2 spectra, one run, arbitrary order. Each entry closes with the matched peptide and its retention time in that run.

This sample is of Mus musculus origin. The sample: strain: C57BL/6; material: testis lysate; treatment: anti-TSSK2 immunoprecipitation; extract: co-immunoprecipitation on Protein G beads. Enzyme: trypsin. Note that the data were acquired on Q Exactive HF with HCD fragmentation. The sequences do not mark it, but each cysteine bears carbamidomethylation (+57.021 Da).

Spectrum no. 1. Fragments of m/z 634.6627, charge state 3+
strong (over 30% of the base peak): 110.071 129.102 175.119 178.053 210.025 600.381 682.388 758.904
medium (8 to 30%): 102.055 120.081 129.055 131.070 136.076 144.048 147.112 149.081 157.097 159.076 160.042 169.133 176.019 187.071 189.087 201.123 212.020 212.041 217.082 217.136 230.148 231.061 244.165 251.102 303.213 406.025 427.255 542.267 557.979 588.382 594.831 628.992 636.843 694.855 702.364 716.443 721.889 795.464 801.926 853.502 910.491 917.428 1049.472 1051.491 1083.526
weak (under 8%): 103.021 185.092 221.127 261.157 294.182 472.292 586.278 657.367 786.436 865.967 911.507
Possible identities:
1) N[+0.9840]DTKEDVFVHQTAIKR 95%
Annotation:
- 102.06: E immonium
- 110.07: H immonium
- 120.08: F immonium
- 175.12: y1
- 231.06: b2
- 303.21: y2
- 427.26: y7²⁺
- 557.98: y14³⁺
- 588.38: y5
- 628.99: precursor-NH3³⁺
- 657.37: y11²⁺
- 716.44: y6
- 721.89: y12²⁺
- 853.50: y7
- 1049.47: b9
RT: 15.0 min

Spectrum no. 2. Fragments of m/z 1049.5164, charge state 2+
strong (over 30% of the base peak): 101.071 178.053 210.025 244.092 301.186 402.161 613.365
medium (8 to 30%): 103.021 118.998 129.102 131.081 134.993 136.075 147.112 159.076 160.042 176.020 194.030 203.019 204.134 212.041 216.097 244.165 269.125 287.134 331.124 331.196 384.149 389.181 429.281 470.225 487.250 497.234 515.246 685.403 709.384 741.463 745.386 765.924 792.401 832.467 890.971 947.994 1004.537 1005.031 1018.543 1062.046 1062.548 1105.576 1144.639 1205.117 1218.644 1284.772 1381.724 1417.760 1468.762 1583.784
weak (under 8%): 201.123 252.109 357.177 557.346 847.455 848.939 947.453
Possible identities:
1) ASQDIN[+0.9840]SYLSWFQQKPGK 99%
Annotation:
- 101.07: Q immonium
- 129.10: y1-H2O
- 131.08: a2
- 136.08: Y immonium
- 147.11: y1
- 159.08: b2
- 201.12: internal LS
- 204.13: y2
- 216.10: internal SQ
- 244.09: internal QD
- 269.13: b3-H2O
- 287.13: b3
- 301.19: y3
- 331.12: internal SQD
- 357.18: internal QDI
- 384.15: b4-H2O
- 402.16: b4
- 429.28: y4
- 487.25: a5
- 497.23: b5-H2O
- 515.25: b5
- 685.40: y6
- 792.40: y13²⁺
- 832.47: y7
- 848.94: y14²⁺
- 1018.54: y8
- 1105.58: y9
- 1381.72: y11
- 1468.76: y12
- 1583.78: y13
RT: 29.3 min